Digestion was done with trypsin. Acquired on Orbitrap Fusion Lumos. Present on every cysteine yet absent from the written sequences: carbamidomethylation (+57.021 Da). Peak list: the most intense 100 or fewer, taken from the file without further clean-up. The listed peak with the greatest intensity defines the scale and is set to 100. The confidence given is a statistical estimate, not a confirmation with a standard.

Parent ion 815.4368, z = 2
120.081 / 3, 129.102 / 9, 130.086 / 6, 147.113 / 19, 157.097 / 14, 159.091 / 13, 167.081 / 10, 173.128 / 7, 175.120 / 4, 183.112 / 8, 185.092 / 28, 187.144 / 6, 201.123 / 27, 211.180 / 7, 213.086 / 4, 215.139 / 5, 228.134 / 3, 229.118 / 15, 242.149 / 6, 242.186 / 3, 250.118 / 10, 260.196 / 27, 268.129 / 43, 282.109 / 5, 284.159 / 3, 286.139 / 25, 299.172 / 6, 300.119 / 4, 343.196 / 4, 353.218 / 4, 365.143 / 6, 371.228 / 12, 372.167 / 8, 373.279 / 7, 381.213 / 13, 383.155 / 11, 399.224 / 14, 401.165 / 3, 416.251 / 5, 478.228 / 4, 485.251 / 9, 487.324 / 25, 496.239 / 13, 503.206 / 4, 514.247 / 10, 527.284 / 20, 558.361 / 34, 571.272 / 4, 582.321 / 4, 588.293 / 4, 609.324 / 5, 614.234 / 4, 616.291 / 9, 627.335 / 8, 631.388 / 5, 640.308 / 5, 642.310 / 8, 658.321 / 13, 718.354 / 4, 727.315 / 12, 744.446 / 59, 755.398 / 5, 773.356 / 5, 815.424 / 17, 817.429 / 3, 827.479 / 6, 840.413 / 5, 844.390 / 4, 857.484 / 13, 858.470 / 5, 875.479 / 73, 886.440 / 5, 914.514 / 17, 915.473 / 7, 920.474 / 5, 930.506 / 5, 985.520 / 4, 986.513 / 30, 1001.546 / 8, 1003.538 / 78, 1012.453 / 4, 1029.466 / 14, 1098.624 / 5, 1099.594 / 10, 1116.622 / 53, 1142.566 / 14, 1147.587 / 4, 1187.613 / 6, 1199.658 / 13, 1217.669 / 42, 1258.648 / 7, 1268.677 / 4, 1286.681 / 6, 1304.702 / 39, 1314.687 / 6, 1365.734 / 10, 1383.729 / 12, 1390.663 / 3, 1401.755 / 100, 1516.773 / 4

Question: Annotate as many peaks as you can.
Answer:
129.102  y(1)-H2O
130.086  y(1)-NH3
147.113  y(1)
157.097  internal PS-CO
159.091  immonium W
167.081  internal PS-H2O
185.092  internal PS
187.144  internal TL-CO
201.123  a(2)
213.086  internal DP
215.139  internal TL
228.134  internal NI
229.118  b(2)
242.149  internal LQ
242.186  y(2)-H2O
260.196  y(2)
268.129  internal PST-H2O
282.109  internal DPS-H2O
286.139  internal PST
299.172  internal ANI
300.119  internal DPS
343.196  internal TLQ
372.167  internal WAN
373.279  y(3)
399.224  internal PSTL
401.165  internal DPST
485.251  internal WANI
487.324  y(4)
496.239  b(5)-H2O
503.206  internal MWAN
514.247  b(5)
527.284  internal PSTLQ
558.361  y(5)
609.324  b(6)-H2O
627.335  b(6)
658.321  internal PSTLQM
744.446  y(6)
755.398  b(7)
875.479  y(7)
886.440  b(8)
986.513  y(8)-NH3
1003.538  y(8)
1099.594  y(9)-NH3
1116.622  y(9)
1199.658  y(10)-H2O
1217.669  y(10)
1286.681  y(11)-H2O
1304.702  y(11)
1401.755  y(12)
1516.773  y(13)

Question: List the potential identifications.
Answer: IDPSTLQMWANILK
Chance of being right: 99%
Next best: none

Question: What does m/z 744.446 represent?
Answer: Ion y(6) is the peak at m/z 744.446: the last 6 residues (WANILK), charge 1+.

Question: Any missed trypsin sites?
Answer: No missed sites.

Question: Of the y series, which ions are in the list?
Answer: y1, y2, y3, y4, y5, y6, y7, y8, y9, y10, y11, y12 and y13.